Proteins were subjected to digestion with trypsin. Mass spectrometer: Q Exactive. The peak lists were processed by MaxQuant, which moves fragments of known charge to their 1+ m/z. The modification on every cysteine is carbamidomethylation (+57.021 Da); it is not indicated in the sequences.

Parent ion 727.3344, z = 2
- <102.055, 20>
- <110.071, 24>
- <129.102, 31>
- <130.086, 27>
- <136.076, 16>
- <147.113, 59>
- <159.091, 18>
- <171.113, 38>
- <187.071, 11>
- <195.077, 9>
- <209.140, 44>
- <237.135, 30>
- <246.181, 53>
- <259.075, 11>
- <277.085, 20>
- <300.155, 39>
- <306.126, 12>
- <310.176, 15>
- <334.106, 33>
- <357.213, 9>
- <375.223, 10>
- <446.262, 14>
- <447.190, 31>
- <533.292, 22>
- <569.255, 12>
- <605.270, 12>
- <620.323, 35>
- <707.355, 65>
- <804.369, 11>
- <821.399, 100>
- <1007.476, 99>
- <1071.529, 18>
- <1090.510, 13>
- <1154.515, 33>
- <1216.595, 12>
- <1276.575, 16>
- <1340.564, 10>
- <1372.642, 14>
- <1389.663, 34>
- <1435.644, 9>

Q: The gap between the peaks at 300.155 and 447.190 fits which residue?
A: A difference of 147.035 is observed; it matches methionine (M) with oxidation, residue mass 147.035.

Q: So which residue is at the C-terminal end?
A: Lysine (K)

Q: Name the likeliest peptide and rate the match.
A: LGEM(ox)WNSSSAEVK
Probability: 99%

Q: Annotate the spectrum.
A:
- 102.055: imm. E
- 129.102: y1-H2O+
- 130.086: y1-NH3+
- 147.113: y1+
- 159.091: imm. W
- 171.113: b2+
- 187.071: int GE
- 246.181: y2+
- 259.075: int EM(ox)-H2O
- 277.085: int EM(ox)
- 300.155: b3+
- 334.106: int GEM(ox)
- 357.213: y3-H2O+
- 375.223: y3+
- 446.262: y4+
- 447.190: b4+
- 533.292: y5+
- 620.323: y6+
- 707.355: y7+
- 804.369: y8-NH3+
- 821.399: y8+
- 1007.476: y9+
- 1090.510: y10-CH4SO+
- 1154.515: y10+
- 1276.575: y12-CH4SO+

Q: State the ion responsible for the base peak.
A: mz=821.399; ion=y8+; description=the last 8 residues (NSSSAEVK), charge 1+

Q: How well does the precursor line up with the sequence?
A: -0.9 ppm, based on a calculated m/z of 727.3350.

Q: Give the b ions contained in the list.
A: b2, b3 and b4.